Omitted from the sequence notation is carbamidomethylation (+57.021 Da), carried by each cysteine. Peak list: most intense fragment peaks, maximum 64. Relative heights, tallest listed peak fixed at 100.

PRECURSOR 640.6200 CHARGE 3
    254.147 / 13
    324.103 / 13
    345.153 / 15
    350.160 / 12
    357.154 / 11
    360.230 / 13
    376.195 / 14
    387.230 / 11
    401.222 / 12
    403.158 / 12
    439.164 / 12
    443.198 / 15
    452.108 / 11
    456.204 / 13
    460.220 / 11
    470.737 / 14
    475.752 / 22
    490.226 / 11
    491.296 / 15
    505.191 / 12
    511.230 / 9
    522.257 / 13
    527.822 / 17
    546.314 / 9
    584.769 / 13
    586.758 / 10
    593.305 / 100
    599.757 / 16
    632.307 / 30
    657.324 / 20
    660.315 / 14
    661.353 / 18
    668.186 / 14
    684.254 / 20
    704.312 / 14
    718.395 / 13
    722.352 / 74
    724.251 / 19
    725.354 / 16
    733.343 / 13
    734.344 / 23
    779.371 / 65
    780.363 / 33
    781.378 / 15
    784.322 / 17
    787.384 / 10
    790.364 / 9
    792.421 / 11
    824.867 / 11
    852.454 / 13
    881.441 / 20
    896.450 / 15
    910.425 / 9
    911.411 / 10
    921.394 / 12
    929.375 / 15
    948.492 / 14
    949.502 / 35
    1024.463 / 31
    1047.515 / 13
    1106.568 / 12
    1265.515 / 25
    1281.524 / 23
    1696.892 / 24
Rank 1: ACLISMGYNMGEAEFAR
Confidence in the match: confident, 99%
Next best: none
Mods: only the fixed ones; Formula: C81H126N22O26S3; Explained intensity: 29%; Cleavages seen: 8 of 16; From protein: F-actin cross-linking protein (Actn1, A1BN54); Position in protein: 773-789; Protein's organism: Mus musculus; Measured neutral mass: 1918.838 Da
Labelled peaks:
345.153 b3
376.195 y3-NH3
439.164 internal SMGY
522.257 y4
593.305 y5
722.352 y6
733.343 b7
779.371 y7
910.425 y8
1024.463 y9

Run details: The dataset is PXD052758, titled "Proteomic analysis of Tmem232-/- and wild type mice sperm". The sample was sourced from Mus musculus. Recorded for this sample: material: sperm from caudal epididymis; time: 8 weeks old; multiplexed genotypes: Tmem232 knockout and wild type. The peptides result from digestion with trypsin. Instrument: timsTOF Pro. Multiply charged fragments may be listed at their singly charged m/z, since the data were charge-deconvoluted.